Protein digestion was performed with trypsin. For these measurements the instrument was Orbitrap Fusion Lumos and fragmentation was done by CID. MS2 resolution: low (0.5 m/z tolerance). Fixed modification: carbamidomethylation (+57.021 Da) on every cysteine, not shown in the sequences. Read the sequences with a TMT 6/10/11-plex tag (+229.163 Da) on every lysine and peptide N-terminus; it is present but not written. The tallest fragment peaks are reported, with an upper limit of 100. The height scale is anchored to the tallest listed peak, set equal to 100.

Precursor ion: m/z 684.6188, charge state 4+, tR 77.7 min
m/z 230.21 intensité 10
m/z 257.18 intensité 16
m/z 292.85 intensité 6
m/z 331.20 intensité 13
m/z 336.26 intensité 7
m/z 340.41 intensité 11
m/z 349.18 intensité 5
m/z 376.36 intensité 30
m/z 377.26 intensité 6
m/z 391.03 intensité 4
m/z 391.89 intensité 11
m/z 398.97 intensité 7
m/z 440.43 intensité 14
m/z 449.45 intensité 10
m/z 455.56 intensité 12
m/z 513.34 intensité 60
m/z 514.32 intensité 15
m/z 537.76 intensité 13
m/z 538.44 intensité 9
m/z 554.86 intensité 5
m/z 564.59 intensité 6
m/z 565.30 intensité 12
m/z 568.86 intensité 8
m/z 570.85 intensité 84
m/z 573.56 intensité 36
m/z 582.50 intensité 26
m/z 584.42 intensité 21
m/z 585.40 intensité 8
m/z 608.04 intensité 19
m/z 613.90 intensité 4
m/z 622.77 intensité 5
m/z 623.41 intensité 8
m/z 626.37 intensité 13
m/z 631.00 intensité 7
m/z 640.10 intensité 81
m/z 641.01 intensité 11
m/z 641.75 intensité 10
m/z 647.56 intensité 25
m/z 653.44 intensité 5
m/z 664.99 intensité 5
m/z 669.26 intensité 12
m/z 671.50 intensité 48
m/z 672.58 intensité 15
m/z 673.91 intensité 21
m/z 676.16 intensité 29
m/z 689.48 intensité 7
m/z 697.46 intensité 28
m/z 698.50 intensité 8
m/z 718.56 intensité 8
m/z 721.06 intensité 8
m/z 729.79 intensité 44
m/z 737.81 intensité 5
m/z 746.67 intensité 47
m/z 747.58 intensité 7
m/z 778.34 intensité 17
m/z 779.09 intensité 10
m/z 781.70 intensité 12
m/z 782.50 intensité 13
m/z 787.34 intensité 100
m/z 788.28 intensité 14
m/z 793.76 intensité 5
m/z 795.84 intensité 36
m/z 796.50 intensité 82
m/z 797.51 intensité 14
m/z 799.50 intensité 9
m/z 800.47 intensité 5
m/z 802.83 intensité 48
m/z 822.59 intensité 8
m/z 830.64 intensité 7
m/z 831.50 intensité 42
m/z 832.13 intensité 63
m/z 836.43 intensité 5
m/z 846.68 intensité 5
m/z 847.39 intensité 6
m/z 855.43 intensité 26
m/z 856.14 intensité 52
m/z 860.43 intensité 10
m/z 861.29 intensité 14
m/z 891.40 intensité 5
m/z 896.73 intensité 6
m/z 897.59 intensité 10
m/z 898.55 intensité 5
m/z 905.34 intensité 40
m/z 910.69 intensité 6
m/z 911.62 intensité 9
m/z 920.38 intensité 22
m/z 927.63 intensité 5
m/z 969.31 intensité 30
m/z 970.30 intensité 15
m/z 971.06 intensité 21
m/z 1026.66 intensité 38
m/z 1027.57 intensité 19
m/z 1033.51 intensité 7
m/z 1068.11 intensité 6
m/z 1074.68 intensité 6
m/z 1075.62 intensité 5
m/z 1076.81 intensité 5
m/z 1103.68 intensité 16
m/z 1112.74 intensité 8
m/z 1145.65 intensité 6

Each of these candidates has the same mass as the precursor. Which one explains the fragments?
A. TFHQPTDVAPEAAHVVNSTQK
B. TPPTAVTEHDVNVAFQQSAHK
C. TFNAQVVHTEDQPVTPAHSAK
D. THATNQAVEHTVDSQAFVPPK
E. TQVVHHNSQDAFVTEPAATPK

Result: B, TPPTAVTEHDVNVAFQQSAHK.

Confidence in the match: firm, 99%
Marked peaks:
| m/z | ion |
|---|---|
| 257.18 | y2++ |
| 292.85 | y3++ |
| 331.20 | b1+ |
| 336.26 | y4++ |
| 376.36 | y1+ |
| 377.26 | y1+ M+1 |
| 513.34 | y2+ |
| 514.32 | y2+ M+1 |
| 570.85 | y13+++ |
| 582.50 | b9++ |
| 584.42 | y3+ |
| 585.40 | y3+ M+1 |
| 626.37 | b4+ |
| 640.10 | b10++ |
| 647.56 | y15+++ |
| 653.44 | y4-H2O+ |
| 671.50 | y4+ |
| 672.58 | y4+ M+1 |
| 689.48 | b11++ |
| 697.46 | b5+ |
| 698.50 | b5+ M+1 |
| 729.79 | y11++ |
| 746.67 | b12++ |
| 782.50 | y5-NH3+ |
| 795.84 | b13++ |
| 796.50 | b6+ |
| 797.51 | b6+ M+1 |
| 799.50 | y5+ |
| 800.47 | y5+ M+1 |
| 802.83 | y20+++ |
| 831.50 | b14++ |
| 855.43 | y13++ |
| 897.59 | b7+ |
| 898.55 | b7+ M+1 |
| 905.34 | b15++ |
| 927.63 | y6+ |
| 969.31 | b16++ |
| 1026.66 | b8+ |
| 1027.57 | b8+ M+1 |
| 1074.68 | y7+ |
| 1075.62 | y7+ M+1 |
| 1076.81 | b18++ |